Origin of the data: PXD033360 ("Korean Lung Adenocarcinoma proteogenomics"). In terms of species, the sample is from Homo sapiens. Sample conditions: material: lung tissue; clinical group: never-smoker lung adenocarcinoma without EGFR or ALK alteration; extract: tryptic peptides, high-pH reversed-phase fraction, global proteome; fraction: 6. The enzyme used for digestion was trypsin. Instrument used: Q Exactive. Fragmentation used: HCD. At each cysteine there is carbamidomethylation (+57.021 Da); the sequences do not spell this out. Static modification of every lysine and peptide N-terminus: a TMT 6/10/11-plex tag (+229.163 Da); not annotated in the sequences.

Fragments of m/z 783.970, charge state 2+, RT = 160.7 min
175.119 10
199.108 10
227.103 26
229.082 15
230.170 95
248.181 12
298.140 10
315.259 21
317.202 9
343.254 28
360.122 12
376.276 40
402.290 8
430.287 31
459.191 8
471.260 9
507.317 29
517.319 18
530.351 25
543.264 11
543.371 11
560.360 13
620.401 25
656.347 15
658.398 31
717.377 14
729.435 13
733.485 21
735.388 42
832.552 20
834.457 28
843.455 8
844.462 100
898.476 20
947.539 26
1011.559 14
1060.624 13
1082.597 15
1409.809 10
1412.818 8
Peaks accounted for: 230.170 intact tag | 315.259 a(1) | 343.254 b(1) | 376.276 y(1) | 402.290 a(2) | 430.287 b(2) | 507.317 y(2) | 517.319 b(3) | 620.401 y(3) | 717.377 b(4)-H2O | 733.485 y(4) | 735.388 b(4) | 832.552 y(5) | 834.457 b(5) | 947.539 b(6) | 1060.624 b(7)
Assignment: LSSW(+31.99)VLLMK (0.90)
Modified residues: dioxidation on W4
Monoisotopic mass: 1565.9257 Da
Bonds covered: 8 of 8
Source protein: Alpha-1-antitrypsin (SERPINA1, P01009)
Protein positions: 259-267
Species: Homo sapiens
Order not shown by the fragments: none